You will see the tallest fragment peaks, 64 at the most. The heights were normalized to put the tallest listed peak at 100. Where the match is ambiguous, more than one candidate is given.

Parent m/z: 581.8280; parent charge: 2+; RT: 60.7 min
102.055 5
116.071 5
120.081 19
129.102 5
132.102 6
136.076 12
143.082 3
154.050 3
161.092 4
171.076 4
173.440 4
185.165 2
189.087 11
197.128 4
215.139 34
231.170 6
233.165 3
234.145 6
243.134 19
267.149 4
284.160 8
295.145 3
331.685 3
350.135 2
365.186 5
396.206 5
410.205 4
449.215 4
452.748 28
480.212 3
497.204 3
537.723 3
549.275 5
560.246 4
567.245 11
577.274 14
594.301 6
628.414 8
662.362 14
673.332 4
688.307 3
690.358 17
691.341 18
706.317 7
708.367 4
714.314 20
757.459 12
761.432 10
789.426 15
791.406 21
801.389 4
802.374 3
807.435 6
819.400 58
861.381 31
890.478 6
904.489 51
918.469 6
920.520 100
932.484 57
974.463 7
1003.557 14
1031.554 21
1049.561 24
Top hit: LEYERQLVL
ID confidence: 99%
Chemical formula: C53H87N13O16
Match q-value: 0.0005
Source protein: DNA repair endonuclease XPF (ERCC4, Q92889)
Residues: 16-24
Taxon: Homo sapiens
Assigned peaks: E immonium = 102.055, y1 = 132.102, Y immonium = 136.076, a2 = 215.139, y2 = 231.170, b2 = 243.134, b6^2 = 410.205, internal-YER = 449.215, internal-YERQ = 577.274, y5 = 628.414, b5-H2O = 673.332, b5 = 691.341, y6 = 757.459, a6 = 791.406, b6-H2O = 801.389, b6-NH3 = 802.374, b6 = 819.400, a7 = 904.489, y7 = 920.520, b7 = 932.484, a8 = 1003.557, b8 = 1031.554, y8 = 1049.561

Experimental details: Sample origin: Homo sapiens. Protease: none. Instrument for these spectra: Orbitrap Fusion.